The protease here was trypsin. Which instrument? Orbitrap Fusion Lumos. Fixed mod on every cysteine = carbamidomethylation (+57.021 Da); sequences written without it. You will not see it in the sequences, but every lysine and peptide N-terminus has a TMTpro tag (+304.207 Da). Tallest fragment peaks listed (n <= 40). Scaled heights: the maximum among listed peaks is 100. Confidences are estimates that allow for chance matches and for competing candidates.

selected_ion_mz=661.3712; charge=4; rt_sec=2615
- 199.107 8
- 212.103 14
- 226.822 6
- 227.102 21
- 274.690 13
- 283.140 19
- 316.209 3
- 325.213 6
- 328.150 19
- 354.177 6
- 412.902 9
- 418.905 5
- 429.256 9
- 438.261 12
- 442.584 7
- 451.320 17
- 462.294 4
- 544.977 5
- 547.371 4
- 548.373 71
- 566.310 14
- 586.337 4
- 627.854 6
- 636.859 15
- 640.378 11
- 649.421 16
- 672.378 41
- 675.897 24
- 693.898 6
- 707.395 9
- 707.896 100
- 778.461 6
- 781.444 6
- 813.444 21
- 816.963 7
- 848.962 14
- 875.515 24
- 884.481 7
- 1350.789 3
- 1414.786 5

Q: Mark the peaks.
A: 451.320 [y1], 548.373 [y2], 274.690 [y2^2+], 649.421 [y3], 325.213 [y3^2+], 778.461 [y4], 875.515 [y5], 438.261 [y5^2+], 462.294 [b3^2+], 586.337 [b5^2+], 636.859 [b6^2+], 672.378 [b7^2+], 1414.786 [b8], 707.896 [b8^2+], 813.444 [b10^2+], 848.962 [b11^2+], 884.481 [b12^2+], 316.209 [y3-18^2+], 429.256 [y5-18^2+], 627.854 [b6-18^2+], 1350.789 [b8-64], 199.107 [internal TP], 212.103 [internal PN], 227.102 [internal PE], 283.140 [internal APN], 328.150 [internal PET], 354.177 [internal AAPN]

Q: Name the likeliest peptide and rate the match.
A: KGEM[+15.9949]TTAAPNAAPETPK (prob. 0.99)

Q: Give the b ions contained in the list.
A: b3, b5, b6, b7, b8, b10, b11 and b12.

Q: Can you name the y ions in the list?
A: y1, y2, y3, y4 and y5.

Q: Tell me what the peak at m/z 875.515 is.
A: Assignment for m/z 875.515: y5, i.e. the last 5 residues (PETPK), charge 1+.